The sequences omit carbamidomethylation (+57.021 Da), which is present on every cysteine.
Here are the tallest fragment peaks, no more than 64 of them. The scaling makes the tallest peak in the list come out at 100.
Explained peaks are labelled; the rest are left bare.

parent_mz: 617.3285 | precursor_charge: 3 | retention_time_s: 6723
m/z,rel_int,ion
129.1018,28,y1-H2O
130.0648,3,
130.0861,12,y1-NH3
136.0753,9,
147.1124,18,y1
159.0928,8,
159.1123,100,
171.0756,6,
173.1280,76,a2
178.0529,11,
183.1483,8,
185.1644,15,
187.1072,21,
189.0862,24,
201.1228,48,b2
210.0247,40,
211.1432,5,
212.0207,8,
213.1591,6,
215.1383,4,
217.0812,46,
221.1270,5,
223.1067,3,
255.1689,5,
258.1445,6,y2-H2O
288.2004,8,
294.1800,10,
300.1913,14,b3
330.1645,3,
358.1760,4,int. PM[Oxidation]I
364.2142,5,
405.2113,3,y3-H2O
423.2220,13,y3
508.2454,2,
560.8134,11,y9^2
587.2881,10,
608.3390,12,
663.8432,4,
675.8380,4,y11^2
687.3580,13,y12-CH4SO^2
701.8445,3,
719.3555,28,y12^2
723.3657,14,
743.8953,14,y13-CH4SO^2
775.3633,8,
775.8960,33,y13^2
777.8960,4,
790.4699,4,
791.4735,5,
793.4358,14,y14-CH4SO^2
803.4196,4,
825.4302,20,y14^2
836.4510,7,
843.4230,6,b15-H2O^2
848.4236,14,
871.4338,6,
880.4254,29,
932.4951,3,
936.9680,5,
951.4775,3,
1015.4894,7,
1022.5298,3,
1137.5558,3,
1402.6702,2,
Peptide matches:
1. SLVISDDARPM[Oxidation]ILFEK | 90%
PTMs: oxidation on M11
Formula: C82H136N20O26S
Precursor mass error: -1.0 ppm
Share of listed intensity explained: 42%
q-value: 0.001
Residues the ladder does not order: S1-L2, A8-L13, F14-E15

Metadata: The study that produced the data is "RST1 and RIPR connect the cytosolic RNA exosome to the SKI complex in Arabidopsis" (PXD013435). Sample: Arabidopsis thaliana. Co-immunoprecipitation proteomics in Arabidopsis flower buds to identify partners of the cytosolic RNA exosome. GFP-tagged RST1, RIPR, RRP41, RRP45B/CER7 and RRP45A were used as baits, compared with control IPs (wild type or free GFP with anti-GFP antibodies, and anti-HA IPs). Experimental condition: strain: Col-0; material: flower buds. Proteins were subjected to digestion with trypsin. Spectra were acquired on Q Exactive.